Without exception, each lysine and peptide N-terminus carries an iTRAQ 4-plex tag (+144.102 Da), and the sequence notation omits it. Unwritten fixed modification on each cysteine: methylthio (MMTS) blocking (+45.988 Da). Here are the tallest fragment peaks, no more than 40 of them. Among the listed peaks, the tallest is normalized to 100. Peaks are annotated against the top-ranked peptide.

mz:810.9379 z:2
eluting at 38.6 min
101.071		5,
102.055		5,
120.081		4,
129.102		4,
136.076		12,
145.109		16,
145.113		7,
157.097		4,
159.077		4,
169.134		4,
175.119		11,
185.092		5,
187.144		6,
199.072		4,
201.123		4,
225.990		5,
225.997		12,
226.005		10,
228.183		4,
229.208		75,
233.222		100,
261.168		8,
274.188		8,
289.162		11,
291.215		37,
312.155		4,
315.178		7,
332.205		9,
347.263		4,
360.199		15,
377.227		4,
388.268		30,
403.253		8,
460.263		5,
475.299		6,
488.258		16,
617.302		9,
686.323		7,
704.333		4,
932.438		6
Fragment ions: y1 +K 291.215, y2 +P 388.268, y3 +S 475.299, b2 +GS 289.162, b3 +A 360.199, b4 +Q 488.258, b5 +E 617.302, b6 +S 704.333, b8 +LD 932.438, y1-NH3 274.188, b6-H2O 686.323, a2 261.168, a3 332.205, a4 460.263, imm Q 101.071, imm E 102.055, cleaved tag 145.109
Best hit: GSAQESLDTISPK, probability 99%
Precursor mass error: +0.2 ppm
Intensity explained: 39%
Protein match: Microtubule-associated protein 2 (Map2, P20357)
Location: 598-610
Organism: Mus musculus
Measured neutral mass: 1619.861 Da
Residues the ladder does not order: G1-S2, L7-D8, T9-I10

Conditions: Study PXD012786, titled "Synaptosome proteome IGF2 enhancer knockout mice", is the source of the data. Species of origin: Mus musculus. An enhancer in the IGF2 locus found hypomethylated in neurons of people with major psychosis was deleted in mice to test its role in dopamine function. Striatal synaptosomes from wild-type and Igf2 enhancer knockout mice (two pools of three mice per genotype) were compared by iTRAQ 4-plex quantitative proteomics. Recorded for this sample: strain: 129S1 background; material: striatal synaptosomes; itraq channels: wild type and Igf2 enhancer knockout striatum pools. Enzyme: trypsin. Mass spectrometer: Q Exactive.